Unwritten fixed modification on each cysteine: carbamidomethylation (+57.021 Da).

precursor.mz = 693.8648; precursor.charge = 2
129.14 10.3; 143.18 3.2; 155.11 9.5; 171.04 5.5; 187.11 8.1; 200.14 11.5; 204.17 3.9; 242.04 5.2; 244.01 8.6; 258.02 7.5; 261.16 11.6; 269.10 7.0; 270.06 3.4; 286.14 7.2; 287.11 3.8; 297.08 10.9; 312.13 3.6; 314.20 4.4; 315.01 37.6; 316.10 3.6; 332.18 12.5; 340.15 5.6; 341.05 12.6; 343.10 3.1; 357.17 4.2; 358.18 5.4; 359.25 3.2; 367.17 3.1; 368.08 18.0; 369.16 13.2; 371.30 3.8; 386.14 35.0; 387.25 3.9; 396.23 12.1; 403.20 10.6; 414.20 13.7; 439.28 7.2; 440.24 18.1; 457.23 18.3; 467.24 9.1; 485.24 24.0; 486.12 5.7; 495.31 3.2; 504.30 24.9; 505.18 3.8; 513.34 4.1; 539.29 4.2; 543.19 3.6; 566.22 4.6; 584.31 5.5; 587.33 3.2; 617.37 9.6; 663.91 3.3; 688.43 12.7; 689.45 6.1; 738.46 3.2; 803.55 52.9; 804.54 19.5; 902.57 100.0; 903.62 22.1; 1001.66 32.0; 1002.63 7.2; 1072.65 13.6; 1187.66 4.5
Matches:
1) AGADAVVDAITAAGGK: 99%
Elemental formula: C58H99N17O22
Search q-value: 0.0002
Stretches of unproven order: A1-A3, G15-K16
Marked peaks: {"b(2) or y(1)-H2O": 129.14, "y(2)-NH3": 187.11, "b(3)": 200.14, "y(2)": 204.17, "y(3)": 261.16, "b(4)-H2O": 297.08, "y(4)-H2O": 314.20, "b(4)": 315.01, "y(4)": 332.18, "a(5)": 358.18, "b(5)-H2O": 368.08, "b(5)": 386.14, "b(5) 13C": 387.25, "y(5)": 403.20, "a(6)": 457.23, "b(6)-H2O": 467.24, "b(6)": 485.24, "b(6) 13C": 486.12, "y(6)": 504.30, "y(6) 13C": 505.18, "b(7)-H2O": 566.22, "b(7)": 584.31, "y(7)": 617.37, "y(8)": 688.43, "y(8) 13C": 689.45, "y(9)": 803.55, "y(9) 13C": 804.54, "y(10)": 902.57, "y(10) 13C": 903.62, "y(11)": 1001.66, "y(11) 13C": 1002.63, "y(12)": 1072.65, "y(13)": 1187.66}

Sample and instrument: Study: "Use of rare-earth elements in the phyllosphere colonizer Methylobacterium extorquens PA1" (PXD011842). The sample is from Methylorubrum extorquens PA1. Sample details: strain: PA1; material: bacterial cells. Proteins were digested with trypsin. Instrument: Orbitrap Fusion; fragmentation: HCD. Low-resolution MS/MS; allow 0.5 m/z on fragment masses.